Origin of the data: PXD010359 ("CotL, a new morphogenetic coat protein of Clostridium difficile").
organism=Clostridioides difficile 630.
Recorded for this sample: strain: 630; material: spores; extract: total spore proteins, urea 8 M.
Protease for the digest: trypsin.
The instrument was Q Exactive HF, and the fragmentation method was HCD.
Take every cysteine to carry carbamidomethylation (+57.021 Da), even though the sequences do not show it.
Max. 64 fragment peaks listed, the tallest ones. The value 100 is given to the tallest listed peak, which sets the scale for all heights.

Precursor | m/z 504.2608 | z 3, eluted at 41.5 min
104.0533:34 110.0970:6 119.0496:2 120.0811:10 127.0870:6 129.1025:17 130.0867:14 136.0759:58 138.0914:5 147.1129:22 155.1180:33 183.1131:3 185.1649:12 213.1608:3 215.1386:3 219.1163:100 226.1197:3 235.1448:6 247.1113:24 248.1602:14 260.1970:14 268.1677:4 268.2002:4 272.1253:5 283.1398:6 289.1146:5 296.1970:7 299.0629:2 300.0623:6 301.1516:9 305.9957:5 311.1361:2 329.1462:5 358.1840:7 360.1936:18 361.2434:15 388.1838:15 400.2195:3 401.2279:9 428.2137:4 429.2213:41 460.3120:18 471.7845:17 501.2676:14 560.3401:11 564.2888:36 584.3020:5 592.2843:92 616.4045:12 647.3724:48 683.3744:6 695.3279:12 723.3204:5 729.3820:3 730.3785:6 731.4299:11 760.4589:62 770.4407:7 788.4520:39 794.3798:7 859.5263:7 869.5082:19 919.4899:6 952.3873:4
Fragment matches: 147.1129 [y1], 248.1602 [y2], 361.2434 [y3], 460.3120 [y4], 616.4045 [y6], 731.4299 [y7], 788.4520 [y8], 919.4899 [y9], 358.1840 [b3], 429.2213 [b4], 592.2843 [b5], 723.3204 [b6], 952.3873 [b9], 129.1025 [y1-18], 130.0867 [y1-17], 770.4407 [y8-18], 401.2279 [a4], 564.2888 [a5], 695.3279 [a6], 272.1253 [internal N[+0.9840]GV], 329.1462 [internal GN[+0.9840]GV], 104.0533 [immonium M], 136.0759 [immonium Y]
Possible sequences:
1. RNSAYMGN[+0.9840]GVVLTK (0.99)
Formula: C64H107N19O21S
Monoisotopic mass: 1509.7610 Da
Mass error: -0.3 ppm
Intensity explained: 48%
Backbone bonds with an ion: 11 of 13
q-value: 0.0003
Taxon: Clostridioides difficile
Measured neutral mass: 1509.761 Da
Residues whose order the peaks leave open: R1-S3